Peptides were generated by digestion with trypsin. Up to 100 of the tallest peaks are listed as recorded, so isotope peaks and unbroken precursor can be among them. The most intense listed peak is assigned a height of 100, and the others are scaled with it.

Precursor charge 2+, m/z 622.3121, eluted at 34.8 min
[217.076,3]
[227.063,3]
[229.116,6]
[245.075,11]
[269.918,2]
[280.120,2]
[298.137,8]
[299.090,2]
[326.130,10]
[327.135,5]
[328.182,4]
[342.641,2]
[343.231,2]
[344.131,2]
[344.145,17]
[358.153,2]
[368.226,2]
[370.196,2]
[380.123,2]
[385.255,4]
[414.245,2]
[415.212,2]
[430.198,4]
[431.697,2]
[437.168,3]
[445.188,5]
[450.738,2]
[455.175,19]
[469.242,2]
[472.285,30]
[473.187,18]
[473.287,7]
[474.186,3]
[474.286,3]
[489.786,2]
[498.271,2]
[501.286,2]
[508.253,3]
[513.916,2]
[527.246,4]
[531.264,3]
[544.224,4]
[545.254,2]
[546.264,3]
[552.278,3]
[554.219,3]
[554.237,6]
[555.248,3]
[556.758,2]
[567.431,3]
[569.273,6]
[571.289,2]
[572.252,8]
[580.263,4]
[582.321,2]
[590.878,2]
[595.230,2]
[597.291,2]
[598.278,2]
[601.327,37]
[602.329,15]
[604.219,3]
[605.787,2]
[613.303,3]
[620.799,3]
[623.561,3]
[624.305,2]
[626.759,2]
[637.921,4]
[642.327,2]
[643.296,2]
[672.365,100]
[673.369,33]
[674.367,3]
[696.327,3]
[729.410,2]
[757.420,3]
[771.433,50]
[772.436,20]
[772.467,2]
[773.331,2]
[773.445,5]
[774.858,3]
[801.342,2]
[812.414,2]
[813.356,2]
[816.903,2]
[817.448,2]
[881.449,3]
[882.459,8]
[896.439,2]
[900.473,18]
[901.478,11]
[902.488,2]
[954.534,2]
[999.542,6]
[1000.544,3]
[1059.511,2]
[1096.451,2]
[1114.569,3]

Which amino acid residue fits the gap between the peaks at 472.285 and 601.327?
The separation is 129.042, consistent with glutamate (E) at residue mass 129.043.

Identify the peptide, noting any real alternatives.
1. EDVEVAESPLR (prob. 99%)

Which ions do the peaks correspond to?
227.06: b2-H2O, 229.12: int VE, 245.08: b2, 326.13: b3-H2O, 327.14: b3-H2O isotope, 328.18: int VEV, 344.15: b3, 368.23: y3-NH3, 385.26: y3, 445.19: a4, 450.74: y8²⁺, 455.18: b4-H2O, 472.29: y4, 473.19: b4, 473.29: y4 isotope, 474.19: b4 isotope, 474.29: y4 2nd isotope, 554.24: b5-H2O, 572.25: b5, 601.33: y5, 602.33: y5 isotope, 613.30: p-H2O²⁺, 643.30: b6, 672.37: y6, 673.37: y6 isotope, 674.37: y6 2nd isotope, 771.43: y7, 772.44: y7 isotope, 773.45: y7 2nd isotope, 882.46: y8-H2O, 900.47: y8, 901.48: y8 isotope, 902.49: y8 2nd isotope, 999.54: y9, 1000.54: y9 isotope, 1114.57: y10

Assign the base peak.
The signal at m/z 672.365 corresponds to y6, namely the last 6 residues (AESPLR), charge 1+.

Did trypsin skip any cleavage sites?
No site was missed.

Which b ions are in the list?
b2, b3, b4, b5 and b6.